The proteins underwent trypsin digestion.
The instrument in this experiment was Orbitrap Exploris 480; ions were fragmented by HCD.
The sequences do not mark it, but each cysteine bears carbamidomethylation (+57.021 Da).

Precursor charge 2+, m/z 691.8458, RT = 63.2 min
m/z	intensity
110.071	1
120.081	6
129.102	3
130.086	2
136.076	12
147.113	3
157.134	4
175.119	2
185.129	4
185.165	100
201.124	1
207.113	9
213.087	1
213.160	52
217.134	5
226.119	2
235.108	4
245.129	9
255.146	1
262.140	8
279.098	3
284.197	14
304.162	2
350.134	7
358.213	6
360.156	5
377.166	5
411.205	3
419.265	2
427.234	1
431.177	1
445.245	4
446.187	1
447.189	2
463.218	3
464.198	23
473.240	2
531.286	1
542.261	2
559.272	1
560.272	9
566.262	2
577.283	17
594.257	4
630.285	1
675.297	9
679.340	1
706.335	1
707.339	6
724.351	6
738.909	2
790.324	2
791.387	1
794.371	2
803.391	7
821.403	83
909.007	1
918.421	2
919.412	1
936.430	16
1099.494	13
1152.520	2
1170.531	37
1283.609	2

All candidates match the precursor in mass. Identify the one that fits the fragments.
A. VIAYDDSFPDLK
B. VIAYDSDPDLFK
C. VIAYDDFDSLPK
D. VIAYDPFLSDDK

Option D. The matched b and y ions number 9 for A, 9 for B, 9 for C and 14 for D.

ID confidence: near certain, 99%
Identified fragments: 147.11 = y1 +K, 262.14 = y2 +D, 377.17 = y3 +D, 464.20 = y4 +S, 577.28 = y5 +L, 724.35 = y6 +F, 821.40 = y7 +P, 411.21 = y7(2+), 936.43 = y8 +D, 1099.49 = y9 +Y, 1170.53 = y10 +A, 1283.61 = y11 +I, 213.16 = b2 +VI, 284.20 = b3 +A, 129.10 = y1-H2O, 130.09 = y1-NH3, 446.19 = y4-H2O, 559.27 = y5-H2O, 706.34 = y6-H2O, 803.39 = y7-H2O, 918.42 = y8-H2O, 919.41 = y8-NH3, 1152.52 = y10-H2O, 185.17 = a2, 157.13 = IA-CO internal, 185.13 = IA internal, 201.12 = LS internal, 207.11 = AY-CO internal, 213.09 = DP internal, 217.13 = PF-CO internal, 235.11 = AY internal, 245.13 = PF internal, 279.10 = YD internal, 350.13 = AYD internal, 358.21 = PFL internal, 360.16 = DPF internal, 431.18 = LSDD internal, 445.25 = PFLS internal, 447.19 = AYDP internal, 463.22 = IAYD internal, 473.24 = DPFL internal, 560.27 = PFLSD internal, 675.30 = PFLSDD internal, 120.08 = immonium F, 136.08 = immonium Y